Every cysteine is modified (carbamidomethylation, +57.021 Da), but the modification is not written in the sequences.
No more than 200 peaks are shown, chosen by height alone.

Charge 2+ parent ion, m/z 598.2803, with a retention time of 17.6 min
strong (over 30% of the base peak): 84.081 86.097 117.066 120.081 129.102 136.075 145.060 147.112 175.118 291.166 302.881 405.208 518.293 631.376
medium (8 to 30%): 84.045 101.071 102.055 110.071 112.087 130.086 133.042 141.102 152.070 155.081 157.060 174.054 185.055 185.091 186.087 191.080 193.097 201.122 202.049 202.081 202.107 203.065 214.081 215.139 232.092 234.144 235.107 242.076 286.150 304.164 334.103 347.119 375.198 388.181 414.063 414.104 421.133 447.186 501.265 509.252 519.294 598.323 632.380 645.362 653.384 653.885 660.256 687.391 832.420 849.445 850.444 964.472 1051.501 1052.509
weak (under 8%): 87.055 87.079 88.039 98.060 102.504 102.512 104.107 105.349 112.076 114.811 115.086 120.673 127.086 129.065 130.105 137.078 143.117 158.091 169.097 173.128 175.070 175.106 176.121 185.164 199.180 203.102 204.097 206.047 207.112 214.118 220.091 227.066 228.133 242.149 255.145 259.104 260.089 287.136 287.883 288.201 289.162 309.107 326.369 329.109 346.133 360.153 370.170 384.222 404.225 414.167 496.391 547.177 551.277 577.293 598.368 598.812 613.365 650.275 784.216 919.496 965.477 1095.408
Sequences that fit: {"SGSDW[Dioxidation]ILNGSK": "90%"}
Formula: C50H78N14O20
Calculated monoisotopic mass: 1194.5517 Da
Mass error: -4.7 ppm
Explained intensity: 51%
Bond coverage: 9 of 10
Precursor neutral mass: 1194.546 Da
Stretches of unproven order: S1-G2
Assigned peaks:
86.10: imm. L/I
518.29: y5
145.06: b2
405.21: y4
129.10: y1-H2O
84.08: imm. K-NH3
291.17: y3
631.38: y6
117.07: a2
147.11: y1
964.47: y8
130.09: y1-NH3
849.45: y7
421.13: int(SDW[Dioxidation])
388.18: y4-NH3
203.07: int(SD)
1051.50: y9
232.09: b3
501.27: y5-NH3
832.42: y7-NH3
234.14: y2
519.29: y5 isotope
334.10: int(DW[Dioxidation])
214.08: b3-H2O
242.08: int(GSD-H2O)
632.38: y6 isotope
660.26: b6-H2O
185.06: int(SD-H2O)
1052.51: y9 isotope
850.44: y7 isotope
347.12: b4
447.19: int(DW[Dioxidation]I)
87.06: imm. N
965.48: y8 isotope
175.07: int(SD-CO)
204.10: a3
547.18: b5-H2O
259.10: int(NGS)
228.13: int(LN)
130.11: y1-H2O isotope
88.04: imm. D
613.37: y6-H2O
329.11: b4-H2O
260.09: int(GSD)

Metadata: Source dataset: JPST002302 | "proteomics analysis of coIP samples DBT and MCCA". Sample origin: Mus musculus. Conditions of this sample: genotype: wild type; treatment: anti-MCCA antibody pull-down. Digested with trypsin. Data were collected with HCD fragmentation on Q Exactive.